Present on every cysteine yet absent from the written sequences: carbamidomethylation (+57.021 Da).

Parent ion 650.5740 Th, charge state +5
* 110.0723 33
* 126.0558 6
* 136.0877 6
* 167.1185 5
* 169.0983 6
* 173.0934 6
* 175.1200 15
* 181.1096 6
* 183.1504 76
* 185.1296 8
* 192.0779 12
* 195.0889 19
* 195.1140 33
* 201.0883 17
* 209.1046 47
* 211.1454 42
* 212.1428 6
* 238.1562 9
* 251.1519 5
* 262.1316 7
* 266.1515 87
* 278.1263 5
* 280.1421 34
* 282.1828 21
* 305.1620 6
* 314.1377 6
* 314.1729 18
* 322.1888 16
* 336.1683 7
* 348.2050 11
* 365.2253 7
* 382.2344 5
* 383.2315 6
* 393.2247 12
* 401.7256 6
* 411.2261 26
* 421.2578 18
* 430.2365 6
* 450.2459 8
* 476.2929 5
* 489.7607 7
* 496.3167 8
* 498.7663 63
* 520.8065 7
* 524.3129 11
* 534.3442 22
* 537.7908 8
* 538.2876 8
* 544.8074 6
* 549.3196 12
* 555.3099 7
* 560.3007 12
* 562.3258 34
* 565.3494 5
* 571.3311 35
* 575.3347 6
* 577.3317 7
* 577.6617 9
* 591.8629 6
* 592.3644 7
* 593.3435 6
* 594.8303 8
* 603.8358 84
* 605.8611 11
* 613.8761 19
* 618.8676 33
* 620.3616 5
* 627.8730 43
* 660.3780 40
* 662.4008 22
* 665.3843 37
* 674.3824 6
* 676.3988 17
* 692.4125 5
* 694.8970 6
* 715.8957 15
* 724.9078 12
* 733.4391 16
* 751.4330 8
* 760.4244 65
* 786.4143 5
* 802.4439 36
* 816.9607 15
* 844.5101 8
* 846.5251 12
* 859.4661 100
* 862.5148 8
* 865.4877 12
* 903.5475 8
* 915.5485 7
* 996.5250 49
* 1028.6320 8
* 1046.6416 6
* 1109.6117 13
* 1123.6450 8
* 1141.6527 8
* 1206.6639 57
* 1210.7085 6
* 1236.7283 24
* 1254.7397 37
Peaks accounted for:
- imm(H), 110.0723
- internal PP-CO, 167.1185
- internal PA, 169.0983
- internal AE-CO, 173.0934
- y(1), 175.1200
- a(2), 181.1096
- internal LP-CO, 183.1504
- internal AL, 185.1296
- internal GH, 195.0889
- internal PP, 195.1140
- internal AE, 201.0883
- b(2), 209.1046
- internal LP, 211.1454
- internal LH, 251.1519
- b(3)-H2O, 262.1316
- internal PPA, 266.1515
- b(3), 280.1421
- internal APL, 282.1828
- y(2)-NH3, 305.1620
- internal LAE, 314.1729
- y(2), 322.1888
- internal PLH, 348.2050
- b(4), 393.2247
- y(6)^2, 401.7256
- internal PLAE, 411.2261
- y(3), 421.2578
- y(7)^2, 430.2365
- b(5), 450.2459
- internal PPAPL, 476.2929
- y(8)^2, 498.7663
- b(11)^2, 520.8065
- internal PLAEL, 524.3129
- y(4), 534.3442
- y(9)^2, 555.3099
- b(12)-H2O^2, 562.3258
- b(12)^2, 571.3311
- y(15)^3, 577.3317
- y(15)^3 isotope, 577.6617
- y(10)^2, 603.8358
- b(13)-H2O^2, 618.8676
- b(13)^2, 627.8730
- y(11)^2, 660.3780
- b(7), 662.4008
- y(5), 665.3843
- b(14)^2, 676.3988
- y(12)-H2O^2, 715.8957
- b(8), 733.4391
- b(16)-H2O^2, 751.4330
- y(13)^2, 760.4244
- y(6), 802.4439
- y(14)^2, 816.9607
- b(9), 846.5251
- y(7), 859.4661
- y(15)^2, 865.4877
- b(10), 903.5475
- y(8), 996.5250
- y(9), 1109.6117
- b(12)-H2O, 1123.6450
- b(12), 1141.6527
- y(10), 1206.6639
- b(13)-H2O, 1236.7283
- b(13), 1254.7397
Rank 1: AHALGLVALGHTLPPAPLAELPLHGHMIVFR
Confidence: 99%
Also possible: none
Mods: none
Molecular formula: C152H242N42O35S
Calculated mass: 3247.8168 Da
Share of listed intensity explained: 84%
Species: Homo sapiens
Measured neutral mass: 3247.834 Da
Residues whose order the peaks leave open: A1-H2, L6-V7, P15-A16, A19-E20

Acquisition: Source organism: Homo sapiens. Proteins were subjected to digestion with trypsin. MS2 fragmentation method: HCD.